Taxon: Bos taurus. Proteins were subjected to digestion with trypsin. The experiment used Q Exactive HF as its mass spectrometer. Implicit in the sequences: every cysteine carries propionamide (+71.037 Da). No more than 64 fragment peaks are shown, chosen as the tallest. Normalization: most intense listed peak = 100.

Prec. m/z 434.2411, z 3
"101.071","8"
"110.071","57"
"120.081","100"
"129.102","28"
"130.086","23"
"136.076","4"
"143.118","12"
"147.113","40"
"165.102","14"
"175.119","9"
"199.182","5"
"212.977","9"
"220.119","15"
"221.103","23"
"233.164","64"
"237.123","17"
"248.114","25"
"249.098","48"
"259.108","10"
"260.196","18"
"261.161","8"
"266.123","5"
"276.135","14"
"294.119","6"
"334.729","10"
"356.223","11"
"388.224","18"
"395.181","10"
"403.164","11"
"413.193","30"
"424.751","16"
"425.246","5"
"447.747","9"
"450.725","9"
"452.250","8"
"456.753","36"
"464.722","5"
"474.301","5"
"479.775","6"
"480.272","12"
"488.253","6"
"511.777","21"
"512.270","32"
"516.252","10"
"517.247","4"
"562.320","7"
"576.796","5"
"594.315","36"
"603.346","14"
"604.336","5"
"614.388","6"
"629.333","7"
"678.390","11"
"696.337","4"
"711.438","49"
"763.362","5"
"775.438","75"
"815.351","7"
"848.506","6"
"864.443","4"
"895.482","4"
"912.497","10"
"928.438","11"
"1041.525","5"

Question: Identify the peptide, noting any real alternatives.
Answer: LFQHPSM[Oxidation]AIIK, 0.99

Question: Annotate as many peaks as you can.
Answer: imm(Q) = 101.07 | imm(H) = 110.07 | imm(F) = 120.08 | y1-H2O = 129.10 | y1-NH3 = 130.09 | y1 = 147.11 | a2 = 233.16 | y2 = 260.20 | b2 = 261.16 | internal QH = 266.12 | internal FQ = 276.14 | y7-CH4SO^2 = 356.22 | y7^2 = 388.22 | internal PSM[Oxidation]A = 403.16 | internal FQH = 413.19 | y8-CH4SO^2 = 424.75 | y8-H2O^2 = 447.75 | y8^2 = 456.75 | b8^2 = 464.72 | y9-H2O^2 = 511.78 | y9-NH3^2 = 512.27 | internal PSM[Oxidation]AI = 516.25 | y10-CH4SO^2 = 562.32 | y10^2 = 594.32 | y6-CH4SO = 614.39 | internal PSM[Oxidation]AII = 629.33 | y6 = 678.39 | y7-CH4SO = 711.44 | y7 = 775.44 | y8-CH4SO = 848.51 | b8-CH4SO = 864.44 | y8-NH3 = 895.48 | y8 = 912.50 | b8 = 928.44 | b9 = 1041.53

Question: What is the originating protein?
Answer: DnaJ heat shock protein family (Hsp40) member C13 (DNAJC13, A0AAA9SZH0), residues 628 to 638.

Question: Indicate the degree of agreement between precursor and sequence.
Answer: From the calculated m/z, 434.2409, an error of +0.4 ppm follows.

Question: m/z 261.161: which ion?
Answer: It is b2 at m/z 261.161: the first 2 residues (LF), charge 1+.

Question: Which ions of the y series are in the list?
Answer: y1, y2, y6, y7, y8 and y10.